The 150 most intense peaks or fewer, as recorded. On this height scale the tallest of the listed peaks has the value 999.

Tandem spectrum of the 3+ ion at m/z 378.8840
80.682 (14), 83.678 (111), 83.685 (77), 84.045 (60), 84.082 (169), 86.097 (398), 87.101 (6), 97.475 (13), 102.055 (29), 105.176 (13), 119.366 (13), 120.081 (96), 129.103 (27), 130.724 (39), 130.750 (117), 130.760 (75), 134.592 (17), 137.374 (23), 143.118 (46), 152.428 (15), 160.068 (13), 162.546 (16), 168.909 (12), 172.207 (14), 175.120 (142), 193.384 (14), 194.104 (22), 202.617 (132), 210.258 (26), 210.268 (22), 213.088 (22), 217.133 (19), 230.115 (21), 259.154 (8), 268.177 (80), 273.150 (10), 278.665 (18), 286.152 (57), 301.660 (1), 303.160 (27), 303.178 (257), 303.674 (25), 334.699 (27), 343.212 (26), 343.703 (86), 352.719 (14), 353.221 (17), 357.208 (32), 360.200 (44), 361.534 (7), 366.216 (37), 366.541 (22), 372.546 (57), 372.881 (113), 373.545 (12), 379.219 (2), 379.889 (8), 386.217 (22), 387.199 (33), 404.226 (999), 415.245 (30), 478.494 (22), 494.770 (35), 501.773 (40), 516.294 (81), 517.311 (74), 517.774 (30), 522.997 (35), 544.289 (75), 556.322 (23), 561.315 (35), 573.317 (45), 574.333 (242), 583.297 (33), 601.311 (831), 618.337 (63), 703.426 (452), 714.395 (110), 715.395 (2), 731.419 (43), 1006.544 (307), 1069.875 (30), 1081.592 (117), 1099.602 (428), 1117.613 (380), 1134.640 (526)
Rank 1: KRFEGLTQR (high, 98%)
Mods: none
Elemental formula: C49H83N17O14
Error: -0.3 ppm
Share of listed intensity explained: 70%
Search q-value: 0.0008
Protein match: Serine/threonine-protein kinase 38-like (STK38L, Q9Y2H1)
Protein's organism: Homo sapiens
Observed mass: 1133.630 Da
Order not shown by the fragments: R2-E4
Peak labels:
84.045  immonium E-18
84.082  immonium K-17
86.097  immonium L/I
87.101  immonium L/I M+1
102.055  immonium E
120.081  immonium F
134.592  b2-17(2+)
175.120  y1
194.104  y3-17(2+)
202.617  y3(2+)
230.115  int TQ
268.177  b2-17
278.665  y5-18(2+)
286.152  y2-17
303.178  y2
357.208  b6-18(2+)
366.216  b6(2+)
372.881  precursor-18(3+)
386.217  y3-18
387.199  y3-17
404.226  y3
415.245  b3-17
494.770  y8-18(2+)
517.311  y4
544.289  b4-17
556.322  y5-18
561.315  b4
574.333  y5
601.311  b5-17
618.337  b5
703.426  a6
714.395  b6-17
715.395  b6-17 M+1
731.419  b6
1006.544  y8
1134.640  precursor

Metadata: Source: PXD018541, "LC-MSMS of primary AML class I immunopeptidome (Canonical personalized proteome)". Sample organism: Homo sapiens. No protease was added before measurement. MS used: Q Exactive HF.